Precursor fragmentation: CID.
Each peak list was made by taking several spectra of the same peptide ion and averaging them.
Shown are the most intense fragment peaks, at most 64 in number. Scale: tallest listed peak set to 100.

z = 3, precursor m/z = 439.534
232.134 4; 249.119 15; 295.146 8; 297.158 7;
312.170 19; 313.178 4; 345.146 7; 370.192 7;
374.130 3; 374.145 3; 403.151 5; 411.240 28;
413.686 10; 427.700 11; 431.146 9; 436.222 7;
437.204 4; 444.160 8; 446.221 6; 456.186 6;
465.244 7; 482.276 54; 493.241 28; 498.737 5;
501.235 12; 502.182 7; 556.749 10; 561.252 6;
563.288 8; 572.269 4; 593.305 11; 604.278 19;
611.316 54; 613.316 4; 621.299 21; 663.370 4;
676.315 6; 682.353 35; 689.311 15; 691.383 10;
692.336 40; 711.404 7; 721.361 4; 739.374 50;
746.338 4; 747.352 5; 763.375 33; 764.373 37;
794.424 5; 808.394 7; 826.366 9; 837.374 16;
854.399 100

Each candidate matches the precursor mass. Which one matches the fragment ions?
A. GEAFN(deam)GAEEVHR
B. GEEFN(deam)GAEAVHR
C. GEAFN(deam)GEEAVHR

Option: B; peptide: GEEFN(deam)GAEAVHR. The counts of b and y ions that match are 2 for A, 10 for B and 4 for C.

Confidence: confident
Matched peaks: 854.399 -> y8; 611.316 -> y5; 482.276 -> y4; 739.374 -> y7; 682.353 -> y6; 411.240 -> y3; 312.170 -> y2; 837.374 -> y8-NH3; 501.235 -> y9^2; 593.305 -> y5-H2O; 427.700 -> y8^2; 556.749 -> y10-H2O^2; 295.146 -> y2-NH3; 370.192 -> y7^2; 297.158 -> y5-H2O^2; 721.361 -> y7-H2O; 437.204 -> int. EAVH; 313.178 -> y2+i